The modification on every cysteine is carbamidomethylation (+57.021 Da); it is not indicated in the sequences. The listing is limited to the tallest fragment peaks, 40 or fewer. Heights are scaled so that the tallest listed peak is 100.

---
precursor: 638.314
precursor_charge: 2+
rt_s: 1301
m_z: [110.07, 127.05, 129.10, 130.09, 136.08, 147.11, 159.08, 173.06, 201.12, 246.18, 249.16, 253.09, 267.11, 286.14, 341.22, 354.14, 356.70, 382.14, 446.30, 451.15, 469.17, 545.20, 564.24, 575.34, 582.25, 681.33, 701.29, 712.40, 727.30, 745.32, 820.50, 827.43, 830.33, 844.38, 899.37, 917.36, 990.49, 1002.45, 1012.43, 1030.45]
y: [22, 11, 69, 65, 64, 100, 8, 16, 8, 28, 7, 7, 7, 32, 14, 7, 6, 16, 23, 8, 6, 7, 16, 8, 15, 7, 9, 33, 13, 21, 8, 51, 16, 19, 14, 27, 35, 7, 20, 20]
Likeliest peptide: GDLYDHESLVK (0.99)
Mods: none
Molecular formula: C56H86N14O20
Calculated mass: 1274.6143 Da
Backbone bonds with an ion: 9 of 10
Neutral mass: 1274.613 Da
Peptide ends: one end was not made by the enzyme
Fragment assignments:
- 110.07: imm. H
- 129.10: y1-18
- 130.09: y1-17
- 136.08: imm. Y
- 147.11: y1
- 173.06: b2
- 201.12: int SL
- 246.18: y2
- 253.09: int DH
- 267.11: int HE
- 286.14: b3
- 354.14: int HES
- 356.70: y6(2+)
- 382.14: int DHE
- 446.30: y4
- 469.17: int DHES
- 545.20: int YDHE
- 575.34: y5
- 701.29: b6
- 712.40: y6
- 827.43: y7
- 830.33: b7
- 917.36: b8
- 990.49: y8
- 1002.45: a9
- 1030.45: b9

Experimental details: Digest: trypsin. Mass spectrometer Q Exactive HF, fragmentation HCD.